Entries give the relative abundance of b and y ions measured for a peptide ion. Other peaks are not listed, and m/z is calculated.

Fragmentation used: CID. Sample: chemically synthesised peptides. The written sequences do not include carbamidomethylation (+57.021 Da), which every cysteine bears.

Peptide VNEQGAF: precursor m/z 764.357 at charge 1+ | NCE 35
"665.289","3" "y6";
"599.278","100" "b6";
"551.246","14" "y5";
"528.241","12" "b5";
"471.220","27" "b4";
"422.203","14" "y4";
"343.161","6" "b3"

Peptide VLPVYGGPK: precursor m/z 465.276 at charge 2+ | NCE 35
"717.393","40" "y7";
"359.200","100" "y7^2+";
"213.160","16" "b2";
"147.113","1" "y1"

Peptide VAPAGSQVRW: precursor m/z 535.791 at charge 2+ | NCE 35
"900.469","3" "y8";
"866.484","3" "b9";
"732.379","3" "y6";
"710.383","1" "b8";
"611.315","1" "b7";
"486.257","2" "y9^2+";
"460.267","2" "y3";
"450.738","100" "y8^2+";
"433.746","2" "b9^2+";
"361.198","2" "y2";
"205.097","1" "y1"

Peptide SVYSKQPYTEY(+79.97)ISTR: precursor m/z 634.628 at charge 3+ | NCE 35
"949.403","2" "y7";
"858.387","100" "y13^2+";
"848.355","1" "y6";
"776.856","6" "y12^2+";
"733.340","3" "y11^2+";
"719.312","2" "y5";
"693.357","1" "b6";
"605.263","3" "y9^2+";
"476.283","2" "y4";
"475.205","3" "y7^2+";
"350.171","1" "b3";
"187.108","2" "b2"